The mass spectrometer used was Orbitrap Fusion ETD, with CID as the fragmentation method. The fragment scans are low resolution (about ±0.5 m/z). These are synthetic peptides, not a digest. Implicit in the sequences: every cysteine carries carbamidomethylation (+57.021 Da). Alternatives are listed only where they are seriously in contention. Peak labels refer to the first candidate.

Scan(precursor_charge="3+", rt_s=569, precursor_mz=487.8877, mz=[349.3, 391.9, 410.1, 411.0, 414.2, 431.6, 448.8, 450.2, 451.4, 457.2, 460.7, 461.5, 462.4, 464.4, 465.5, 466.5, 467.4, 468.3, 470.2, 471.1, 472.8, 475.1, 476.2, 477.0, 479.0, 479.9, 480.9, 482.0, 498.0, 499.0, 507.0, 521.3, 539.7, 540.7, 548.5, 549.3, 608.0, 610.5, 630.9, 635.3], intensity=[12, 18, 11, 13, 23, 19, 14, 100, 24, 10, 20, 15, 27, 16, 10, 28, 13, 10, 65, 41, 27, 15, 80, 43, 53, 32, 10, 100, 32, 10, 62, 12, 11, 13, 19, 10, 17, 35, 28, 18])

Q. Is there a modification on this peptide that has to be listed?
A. Yes, specifically oxidation on M7.

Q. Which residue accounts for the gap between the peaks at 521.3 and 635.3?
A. The residue matching the gap of 114.0 is asparagine (N), residue mass 114.0.

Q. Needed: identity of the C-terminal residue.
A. Arginine, R.

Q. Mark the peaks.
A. 349.3 is y3; 450.2 is y4; 521.3 is y5; 635.3 is y6; 391.9 is y7++; 464.4 is b4; 414.2 is b7++; 507.0 is b9++; 548.5 is y10++ or b10-H2O++; 482.0 is p-H2O+++; 451.4 is y4 isotope

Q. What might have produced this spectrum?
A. TQHPTDM[Oxidation]NATSSR
How sure: near certain, 99%

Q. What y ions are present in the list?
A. y3, y4, y5, y6 and y7.